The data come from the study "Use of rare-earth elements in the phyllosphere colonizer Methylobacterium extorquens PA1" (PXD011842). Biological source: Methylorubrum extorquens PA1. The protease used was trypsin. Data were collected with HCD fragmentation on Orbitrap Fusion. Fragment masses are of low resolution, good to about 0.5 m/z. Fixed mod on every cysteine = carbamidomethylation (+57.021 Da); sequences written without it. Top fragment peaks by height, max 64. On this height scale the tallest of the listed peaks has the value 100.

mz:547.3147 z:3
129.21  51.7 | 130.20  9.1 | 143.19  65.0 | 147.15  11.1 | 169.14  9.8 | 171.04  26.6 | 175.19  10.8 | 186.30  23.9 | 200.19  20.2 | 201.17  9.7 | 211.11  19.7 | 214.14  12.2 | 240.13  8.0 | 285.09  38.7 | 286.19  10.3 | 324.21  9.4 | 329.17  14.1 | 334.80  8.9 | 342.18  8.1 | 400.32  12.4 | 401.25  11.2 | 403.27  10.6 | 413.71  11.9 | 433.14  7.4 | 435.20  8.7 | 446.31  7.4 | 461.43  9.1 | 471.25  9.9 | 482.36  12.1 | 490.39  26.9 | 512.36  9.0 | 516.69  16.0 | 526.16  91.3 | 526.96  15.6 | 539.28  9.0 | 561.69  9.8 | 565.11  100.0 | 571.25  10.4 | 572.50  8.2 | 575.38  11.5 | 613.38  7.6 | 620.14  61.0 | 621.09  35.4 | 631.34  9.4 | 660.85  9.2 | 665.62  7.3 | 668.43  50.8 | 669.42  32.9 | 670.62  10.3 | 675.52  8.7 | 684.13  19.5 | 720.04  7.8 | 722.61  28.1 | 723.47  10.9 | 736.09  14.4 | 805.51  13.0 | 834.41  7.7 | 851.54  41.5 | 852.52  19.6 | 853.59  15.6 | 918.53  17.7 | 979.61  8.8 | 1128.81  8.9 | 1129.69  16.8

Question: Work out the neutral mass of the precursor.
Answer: 1638.922 Da, from (m/z − 1.00728) × 3.

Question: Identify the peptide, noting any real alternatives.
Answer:
1) GINVQPIIHPAVPER, confident

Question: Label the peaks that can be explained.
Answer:
143.19 a2
171.04 b2
175.19 y1
285.09 b3
334.80 y6 2+
403.27 y7 2+
482.36 y4-H2O
512.36 b5
516.69 y9 2+
565.11 y10 2+
571.25 y5
620.14 b12 2+ or y11-H2O 2+
668.43 y6
722.61 b7
723.47 b7 isotope
805.51 y7
918.53 y8
1128.81 y10

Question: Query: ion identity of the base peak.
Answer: The signal at m/z 565.11 is annotated y10 2+: the last 10 residues (PIIHPAVPER), charge 2+.